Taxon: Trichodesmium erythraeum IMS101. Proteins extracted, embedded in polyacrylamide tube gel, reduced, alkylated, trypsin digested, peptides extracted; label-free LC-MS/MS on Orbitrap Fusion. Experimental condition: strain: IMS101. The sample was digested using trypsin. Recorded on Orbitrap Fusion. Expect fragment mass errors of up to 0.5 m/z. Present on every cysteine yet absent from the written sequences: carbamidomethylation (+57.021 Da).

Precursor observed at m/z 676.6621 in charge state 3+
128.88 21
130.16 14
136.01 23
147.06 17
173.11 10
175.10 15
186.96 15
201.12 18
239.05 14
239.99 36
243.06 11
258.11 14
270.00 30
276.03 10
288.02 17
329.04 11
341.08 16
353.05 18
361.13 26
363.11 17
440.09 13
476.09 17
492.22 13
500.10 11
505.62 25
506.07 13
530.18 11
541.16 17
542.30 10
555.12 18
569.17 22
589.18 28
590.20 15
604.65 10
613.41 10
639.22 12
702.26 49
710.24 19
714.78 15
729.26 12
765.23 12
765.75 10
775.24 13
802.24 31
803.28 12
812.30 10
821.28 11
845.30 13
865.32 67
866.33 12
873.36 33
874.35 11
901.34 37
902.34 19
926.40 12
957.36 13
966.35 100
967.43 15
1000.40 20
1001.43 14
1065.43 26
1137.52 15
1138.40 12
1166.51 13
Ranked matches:
  QQLETAGYHVVYFESEK (0.99)
Formula: C92H134N22O30; Calculated monoisotopic mass: 2026.9636 Da; Precursor error: +0.4 ppm; Backbone bonds with an ion: 11 of 16; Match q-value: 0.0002; Protein match: Uncharacterized protein (Tery_3933, Q10XR0); Protein positions: 87-103; Species: Trichodesmium erythraeum
Fragment annotation:
* 136.01 = Y immonium
* 147.06 = y1
* 239.05 = b2-H2O
* 239.99 = b2-NH3
* 258.11 = y2-H2O
* 276.03 = y2
* 363.11 = y3
* 492.22 = y4
* 505.62 = b9-H2O++
* 569.17 = y9++
* 639.22 = y5
* 710.24 = b7-H2O
* 714.78 = y12++
* 765.23 = y13++
* 802.24 = y6
* 803.28 = y6 isotope
* 873.36 = b8-H2O
* 874.35 = b8-H2O isotope
* 901.34 = y7
* 902.34 = y7 isotope
* 1000.40 = y8
* 1001.43 = y8 isotope
* 1137.52 = y9
* 1138.40 = y9 isotope